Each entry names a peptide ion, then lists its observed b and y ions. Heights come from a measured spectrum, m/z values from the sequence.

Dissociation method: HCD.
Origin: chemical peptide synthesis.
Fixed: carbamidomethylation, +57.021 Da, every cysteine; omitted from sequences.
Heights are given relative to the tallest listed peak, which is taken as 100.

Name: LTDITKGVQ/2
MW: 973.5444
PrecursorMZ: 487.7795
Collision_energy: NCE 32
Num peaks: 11
147.076 79 y1
215.139 71 b2
330.166 50 b3
431.261 35 y4
532.309 63 y5
645.393 33 y6
672.393 4 b6
729.414 21 b7
760.420 100 y7
828.483 18 b8
861.468 56 y8

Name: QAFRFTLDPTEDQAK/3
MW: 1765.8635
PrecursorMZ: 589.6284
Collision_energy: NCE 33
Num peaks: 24
147.113 21 y1
200.103 10 b2
218.150 18 y2
231.121 1 y4(2+)
346.208 20 y3
376.198 4 b6(2+)
394.693 92 y7(2+)
452.206 5 y8(2+)
461.235 25 y4
503.272 2 b4
590.278 37 y5
650.341 2 b5
691.326 54 y6
710.857 5 y12(2+)
711.338 5 b12(2+)
751.389 11 b6
784.391 13 y13(2+)
788.378 100 y7
810.886 1 b14(2+)
819.910 8 y14(2+)
864.473 8 b7
903.405 15 y8
979.500 27 b8
1016.490 2 y9

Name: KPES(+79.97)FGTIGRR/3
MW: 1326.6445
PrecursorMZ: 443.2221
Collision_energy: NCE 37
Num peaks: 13
175.119 100 y1
226.155 17 b2
251.166 7 y4(2+)
301.690 5 y5(2+)
330.201 16 y6(2+)
331.220 3 y2
388.242 17 y3
403.735 39 y7(2+)
501.326 9 y4
600.282 3 y10(2+)
602.373 4 y5
659.395 15 y6
806.463 4 y7

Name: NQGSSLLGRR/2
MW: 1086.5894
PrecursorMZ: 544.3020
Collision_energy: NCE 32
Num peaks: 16
175.119 100 y1
243.109 97 b2
300.130 16 b3
351.224 5 y6(2+)
387.162 8 b4
388.242 15 y3
394.741 12 y7(2+)
423.251 34 y8(2+)
487.281 74 y9(2+)
501.326 18 y4
587.278 4 b6
614.410 9 y5
701.442 15 y6
788.474 12 y7
845.495 76 y8
913.485 53 b9

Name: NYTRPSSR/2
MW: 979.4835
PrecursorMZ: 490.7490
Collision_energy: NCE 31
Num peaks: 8
175.119 72 y1
278.114 26 b2
352.196 21 y6(2+)
379.161 7 b3
433.728 31 y7(2+)
446.236 100 y4
535.262 22 b4
806.379 14 b7

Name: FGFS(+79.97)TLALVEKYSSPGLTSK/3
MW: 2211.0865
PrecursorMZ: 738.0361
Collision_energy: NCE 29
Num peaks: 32
147.113 9 y1
205.097 65 b2
234.145 20 y2
301.679 6 y6(2+)
335.193 25 y3
352.166 16 b3
470.243 4 y9(2+)
505.298 7 y5
519.164 5 b4
534.290 38 y10(2+)
598.812 34 y11(2+)
602.351 63 y6
648.346 46 y12(2+)
689.383 45 y7
704.888 39 y13(2+)
718.847 4 b12(2+)
740.406 77 y14(2+)
776.415 81 y8
796.948 60 y15(2+)
804.333 13 b7
847.472 65 y16(2+)
917.417 8 b8
930.971 54 y17(2+)
939.478 100 y9
1004.506 14 y18(2+)
1016.485 6 b9
1033.016 57 y19(2+)
1033.498 60 b19(2+)
1067.573 21 y10
1196.616 27 y11
1295.684 16 y12
1408.768 5 y13

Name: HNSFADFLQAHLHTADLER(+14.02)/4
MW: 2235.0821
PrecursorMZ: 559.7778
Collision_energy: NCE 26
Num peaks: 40
189.135 4 y1
252.109 14 b2
336.640 7 b6(2+)
339.141 3 b3
359.690 4 y6(2+)
369.196 4 y9(3+)
392.876 3 y10(3+)
410.175 13 b7(2+)
431.261 13 y3
435.562 9 y11(3+)
466.717 6 b8(2+)
473.256 15 y12(3+)
484.762 4 y8(2+)
486.210 19 b4
506.913 4 b13(3+)
522.279 27 y13(3+)
540.595 13 b14(3+)
546.288 27 y4
553.291 36 y9(2+)
557.247 14 b5
560.622 9 y14(3+)
564.274 4 b15(3+)
588.810 73 y10(2+)
602.617 5 b16(3+)
617.325 17 y5
633.323 5 y16(3+)
652.839 99 y11(2+)
662.334 9 y17(3+)
672.274 100 b6
700.348 14 y18(3+)
709.381 83 y12(2+)
718.373 16 y6
759.865 14 b13(2+)
782.915 19 y13(2+)
819.342 96 b7
840.429 24 y14(2+)
855.432 17 y7
875.947 15 y15(2+)
932.426 17 b8
968.516 4 y8

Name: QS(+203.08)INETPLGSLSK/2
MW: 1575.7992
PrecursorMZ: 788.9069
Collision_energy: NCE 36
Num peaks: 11
147.113 7 y1
234.145 15 y2
347.229 5 y3
434.261 7 y4
491.282 22 y5
604.366 3 y6
701.419 100 y7
802.467 26 y8
931.509 11 y9
1045.552 24 y10
1158.636 10 y11

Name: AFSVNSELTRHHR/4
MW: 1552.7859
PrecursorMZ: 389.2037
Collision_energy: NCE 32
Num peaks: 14
175.119 45 y1
219.113 13 b2
303.173 3 y4(2+)
306.145 5 b3
312.178 10 y2
353.696 11 y5(2+)
410.238 41 y6(2+)
449.237 15 y3
474.760 13 y7(2+)
518.276 35 y8(2+)
575.297 100 y9(2+)
624.831 15 y10(2+)
668.347 14 y11(2+)
690.344 3 b12(2+)

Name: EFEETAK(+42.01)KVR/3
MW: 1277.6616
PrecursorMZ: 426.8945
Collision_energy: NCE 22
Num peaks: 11
175.119 2 y1
274.187 2 y2
277.118 1 b2
286.698 5 y4(2+)
322.216 11 y5(2+)
372.740 41 y6(2+)
437.261 66 y7(2+)
501.783 100 y8(2+)
572.388 2 y4
575.317 8 y9(2+)
643.425 1 y5

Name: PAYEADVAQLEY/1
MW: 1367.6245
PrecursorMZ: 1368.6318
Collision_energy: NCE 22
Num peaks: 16
332.160 2 b3
461.203 7 b4
532.240 10 b5
552.266 2 y4
623.304 2 y5
647.267 29 b6
722.372 4 y6
746.336 54 b7
817.373 49 b8
837.399 3 y7
908.436 5 y8
945.431 73 b9
1037.479 2 y9
1058.515 100 b10
1187.558 93 b11
1200.542 4 y10

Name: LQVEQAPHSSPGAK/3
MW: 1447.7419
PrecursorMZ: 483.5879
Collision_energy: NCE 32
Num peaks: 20
147.113 13 y1
218.150 4 y2
242.150 61 b2
275.171 3 y3
341.218 3 b3
342.177 15 y7(2+)
372.224 29 y4
390.704 38 y8(2+)
426.222 14 y9(2+)
459.256 13 y5
490.251 15 y10(2+)
546.288 43 y6
554.773 28 y11(2+)
604.307 56 y12(2+)
668.336 4 y13(2+)
683.347 16 y7
780.400 100 y8
851.437 27 y9
979.496 11 y10
1108.538 7 y11

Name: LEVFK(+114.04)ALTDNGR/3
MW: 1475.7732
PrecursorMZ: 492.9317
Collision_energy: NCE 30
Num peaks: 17
175.119 6 y1
232.140 5 y2
243.134 68 b2
281.633 4 y5(2+)
342.202 12 b3
346.183 44 y3
461.210 47 y4
494.762 22 y8(2+)
562.258 100 y5
568.296 30 y9(2+)
617.831 9 y10(2+)
675.342 37 y6
682.352 3 y11(2+)
731.409 2 b5
746.379 58 y7
802.446 10 b6
988.517 9 y8